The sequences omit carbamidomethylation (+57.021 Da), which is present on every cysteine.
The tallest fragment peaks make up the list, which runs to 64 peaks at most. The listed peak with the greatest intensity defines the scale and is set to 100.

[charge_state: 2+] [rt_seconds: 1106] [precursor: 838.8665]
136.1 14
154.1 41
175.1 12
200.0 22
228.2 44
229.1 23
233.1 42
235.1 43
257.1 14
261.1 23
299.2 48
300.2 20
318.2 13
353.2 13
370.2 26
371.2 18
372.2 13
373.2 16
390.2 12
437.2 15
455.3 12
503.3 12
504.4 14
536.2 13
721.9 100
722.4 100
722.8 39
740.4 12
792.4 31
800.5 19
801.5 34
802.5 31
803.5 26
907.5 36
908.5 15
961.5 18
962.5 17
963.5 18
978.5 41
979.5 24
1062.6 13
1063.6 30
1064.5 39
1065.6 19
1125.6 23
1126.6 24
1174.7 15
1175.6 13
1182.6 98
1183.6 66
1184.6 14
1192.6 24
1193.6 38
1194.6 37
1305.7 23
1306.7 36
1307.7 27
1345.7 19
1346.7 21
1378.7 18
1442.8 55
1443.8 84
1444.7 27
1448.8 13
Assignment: SM(ox)PYGFADTNSSIDR (99%)
Intensity explained: 32%; Backbone bonds with an ion: 8 of 14
Fragment assignments:
136.1: Imm-Y
175.1: y1
235.1: b2
721.9: y13++
792.4: y7
907.5: y8
908.5: y8 isotope
961.5: y9-NH3
978.5: y9
979.5: y9 isotope
1125.6: y10
1182.6: y11
1183.6: y11 isotope
1345.7: y12
1442.8: y13

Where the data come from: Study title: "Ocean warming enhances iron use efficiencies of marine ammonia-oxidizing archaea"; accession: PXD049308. The origin of the sample is Nitrosopumilus maritimus SCM1. Conditions of this sample: strain: SCM1; material: whole cells; medium: trace metal clean medium with 1 mM ammonia. Digestion was done with trypsin. Spectrometer: Orbitrap Fusion. The fragment scans are low resolution (about ±0.5 m/z).